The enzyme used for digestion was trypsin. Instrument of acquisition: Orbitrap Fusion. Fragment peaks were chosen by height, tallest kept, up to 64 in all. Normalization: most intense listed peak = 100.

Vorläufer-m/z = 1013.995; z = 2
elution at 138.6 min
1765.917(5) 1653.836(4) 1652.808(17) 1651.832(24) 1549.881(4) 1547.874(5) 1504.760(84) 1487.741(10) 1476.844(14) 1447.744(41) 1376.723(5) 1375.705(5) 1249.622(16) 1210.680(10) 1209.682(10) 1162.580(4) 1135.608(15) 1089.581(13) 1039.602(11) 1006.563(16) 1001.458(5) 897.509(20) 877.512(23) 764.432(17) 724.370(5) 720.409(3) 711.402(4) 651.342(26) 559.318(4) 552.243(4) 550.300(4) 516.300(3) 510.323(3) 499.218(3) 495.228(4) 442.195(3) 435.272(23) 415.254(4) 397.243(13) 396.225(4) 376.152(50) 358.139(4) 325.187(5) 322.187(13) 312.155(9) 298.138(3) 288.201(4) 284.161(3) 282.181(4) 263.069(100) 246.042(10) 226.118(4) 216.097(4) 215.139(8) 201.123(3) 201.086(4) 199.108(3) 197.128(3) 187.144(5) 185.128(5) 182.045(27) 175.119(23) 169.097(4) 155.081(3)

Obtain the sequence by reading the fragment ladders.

The precursor has m/z 1013.995 and charge 2+, which gives a neutral mass of 2025.975 Da.

y ions, from the C-terminus, starting at water plus a proton (19.018):
y1 175.119: +156.101 = R
y2 322.187: +147.068 = F
y3 435.272: +113.085 = L/I
y4 550.300: +115.028 = D
y5 651.342: +101.042 = T
y6 764.432: +113.090 = L/I
y7 877.512: +113.080 = L/I
y8 1006.563: +129.051 = E
y9 1135.608: +129.045 = E
y 1447.744: +312.136 = an unread stretch
y 1504.760: +57.016 = G
y 1651.832: +147.072 = F
Interval from the last y ion to the full peptide (MH+): 375.15 = an unread stretch

Here is the b series, read from the N-terminus and starting from a proton (1.007):
b2 263.069: +262.062 = tentatively D + M(+15.99), or M + M, order unknown
b3 376.152: +113.083 = L/I

Sequence with mass gaps: [262.062 Da]LFG[312.136 Da]EELLTDLFR. Any L could be I.

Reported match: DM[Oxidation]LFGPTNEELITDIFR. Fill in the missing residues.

DM[Oxidation] accounts for the 262.062 gap (calc. 262.062).
PTN accounts for the 312.136 gap (calc. 312.143).
Total: 2025.972 Da calculated, 2025.975 Da from the precursor.

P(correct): 0.99
Peak labels: 263.069 b2 | 1504.760 y13 | 376.152 b3 | 1447.744 y12 | 651.342 y5 | 1651.832 y14 | 175.119 y1 | 435.272 y3 | 877.512 y7 | 764.432 y6 | 1006.563 y8 | 1135.608 y9 | 322.187 y2 | 1487.741 y13-NH3 | 312.155 b3-CH4SO | 215.139 int. IT | 724.370 y12^2 | 187.144 int. IT-CO | 358.139 b3-H2O | 216.097 int. TN | 550.300 y4 | 197.128 int. IT-H2O | 442.195 int. PTNE | 199.108 int. PT | 155.081 int. GP